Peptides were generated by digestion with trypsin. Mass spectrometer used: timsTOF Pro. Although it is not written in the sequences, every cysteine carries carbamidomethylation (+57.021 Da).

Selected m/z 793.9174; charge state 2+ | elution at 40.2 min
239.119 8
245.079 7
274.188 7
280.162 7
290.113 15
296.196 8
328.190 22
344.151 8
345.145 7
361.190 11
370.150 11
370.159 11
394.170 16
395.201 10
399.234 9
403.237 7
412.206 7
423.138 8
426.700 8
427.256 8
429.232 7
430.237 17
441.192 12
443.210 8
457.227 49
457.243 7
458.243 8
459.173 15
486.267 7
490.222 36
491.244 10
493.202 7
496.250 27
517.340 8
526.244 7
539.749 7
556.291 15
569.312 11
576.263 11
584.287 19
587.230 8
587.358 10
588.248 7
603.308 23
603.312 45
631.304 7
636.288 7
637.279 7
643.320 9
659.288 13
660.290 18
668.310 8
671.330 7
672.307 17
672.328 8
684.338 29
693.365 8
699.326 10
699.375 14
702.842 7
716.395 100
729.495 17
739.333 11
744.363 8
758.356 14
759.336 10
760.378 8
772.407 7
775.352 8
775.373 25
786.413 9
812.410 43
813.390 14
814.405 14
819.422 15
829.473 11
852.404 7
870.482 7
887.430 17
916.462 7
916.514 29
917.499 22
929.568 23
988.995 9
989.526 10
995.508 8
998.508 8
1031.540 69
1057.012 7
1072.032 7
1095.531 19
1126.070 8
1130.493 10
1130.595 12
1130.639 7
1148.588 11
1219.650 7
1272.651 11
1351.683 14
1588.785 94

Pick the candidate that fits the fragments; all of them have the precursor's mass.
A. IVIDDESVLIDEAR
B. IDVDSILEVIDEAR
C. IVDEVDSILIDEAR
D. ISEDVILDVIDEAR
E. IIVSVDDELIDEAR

C, peptide IVDEVDSILIDEAR. The b and y ion matches total 6 for A, 5 for B, 12 for C, 2 for D and 4 for E.

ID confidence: near certain
Fragment assignments:
y4 490.222
y5 603.312
y6 716.395
y7 829.473
y8 916.514
y9 1031.540
y10 1130.595
b3 328.190
b4 457.227
b5 556.291
b6 671.330
b7 758.356
y6-NH3 699.375
a4 429.232
int. DEVD 459.173